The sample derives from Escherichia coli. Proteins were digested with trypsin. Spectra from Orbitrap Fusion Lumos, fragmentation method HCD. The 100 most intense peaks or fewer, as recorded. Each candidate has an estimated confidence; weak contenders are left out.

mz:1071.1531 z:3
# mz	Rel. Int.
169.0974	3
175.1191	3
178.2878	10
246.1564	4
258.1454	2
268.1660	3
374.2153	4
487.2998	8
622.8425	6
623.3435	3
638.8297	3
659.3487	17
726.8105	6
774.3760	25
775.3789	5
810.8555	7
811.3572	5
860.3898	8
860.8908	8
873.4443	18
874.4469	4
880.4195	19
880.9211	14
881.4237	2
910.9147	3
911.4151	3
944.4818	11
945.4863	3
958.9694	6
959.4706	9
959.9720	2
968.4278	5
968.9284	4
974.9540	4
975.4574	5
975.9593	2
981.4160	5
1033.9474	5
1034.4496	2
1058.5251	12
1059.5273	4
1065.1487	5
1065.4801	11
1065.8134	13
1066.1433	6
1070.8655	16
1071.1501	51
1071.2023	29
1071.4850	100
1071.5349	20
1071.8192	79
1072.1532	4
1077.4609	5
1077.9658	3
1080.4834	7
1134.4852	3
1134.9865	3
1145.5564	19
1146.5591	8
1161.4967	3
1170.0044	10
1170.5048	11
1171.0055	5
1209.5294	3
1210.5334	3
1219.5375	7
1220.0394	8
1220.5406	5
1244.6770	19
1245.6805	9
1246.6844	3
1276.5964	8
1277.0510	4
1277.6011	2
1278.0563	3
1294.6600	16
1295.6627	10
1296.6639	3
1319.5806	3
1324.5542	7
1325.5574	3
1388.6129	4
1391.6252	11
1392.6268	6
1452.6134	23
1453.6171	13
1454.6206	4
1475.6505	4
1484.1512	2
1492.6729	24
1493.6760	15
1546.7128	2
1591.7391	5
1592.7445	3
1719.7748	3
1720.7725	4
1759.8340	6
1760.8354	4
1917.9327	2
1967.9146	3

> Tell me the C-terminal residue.
Arginine, R.

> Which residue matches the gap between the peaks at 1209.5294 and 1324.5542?
Gap 115.0248: aspartate (D), residue mass 115.0269.

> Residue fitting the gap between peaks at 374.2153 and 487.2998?
Taking the difference yields 113.0845, in agreement with leucine or isoleucine (L/I), residue mass 113.0841.

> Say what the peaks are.
int PA = 169.10; y1 = 175.12; y2 = 246.16; int PAV = 268.17; y3 = 374.22; y4 = 487.30; y6 = 659.35; b12 2+ = 726.81; y7 = 774.38; y7 iso1 = 775.38; b14 2+ = 810.86; b14 2+ iso1 = 811.36; b15 2+ = 860.39; b15 2+ iso1 = 860.89; y8 = 873.44; y8 iso1 = 874.45; y17 2+ = 880.42; y17 2+ iso1 = 880.92; y17 2+ iso2 = 881.42; b16 2+ = 910.91; b16 2+ iso1 = 911.42; y9 = 944.48; y9 iso1 = 945.49; b17 2+ = 968.43; b17 2+ iso1 = 968.93; b8 = 981.42; b18 2+ = 1033.95; b18 2+ iso1 = 1034.45; y10 = 1058.53; y10 iso1 = 1059.53; parent-H2O 3+ = 1065.15; parent-NH3 3+ = 1065.48; parent-NH3 3+ iso1 = 1065.81; parent-NH3 3+ iso2 = 1066.14; parent 3+ = 1071.15; parent 3+ iso1 = 1071.49; parent 3+ iso2 = 1071.82; parent 3+ iso3 = 1072.15; b19 2+ = 1077.46; b19 2+ iso1 = 1077.97; b9 = 1080.48; b20 2+ = 1134.49; b20 2+ iso1 = 1134.99; y11 = 1145.56; y11 iso1 = 1146.56; b21-NH3 2+ = 1161.50; b21 2+ = 1170.00; b21 2+ iso1 = 1170.50; b21 2+ iso2 = 1171.01; b10 = 1209.53; b10 iso1 = 1210.53; b22 2+ = 1219.54; b22 2+ iso1 = 1220.04; b22 2+ iso2 = 1220.54; y12 = 1276.60; b23 2+ = 1277.05; y12 iso1 = 1277.60; b11 = 1324.55; b11 iso1 = 1325.56; b12-CH4SO = 1388.61; y13 = 1391.63; y13 iso1 = 1392.63; b12 = 1452.61; b12 iso1 = 1453.62; b12 iso2 = 1454.62; y14-NH3 = 1475.65; y14 = 1492.67; y14 iso1 = 1493.68; y15 = 1591.74; y15 iso1 = 1592.74; b15 = 1719.77; b15 iso1 = 1720.77; y17 = 1759.83; y17 iso1 = 1760.84

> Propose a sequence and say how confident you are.
YM[Oxidation]HLFSGEVEDQPAVTDMSNAVDGDLQAR
Probability correct: 99%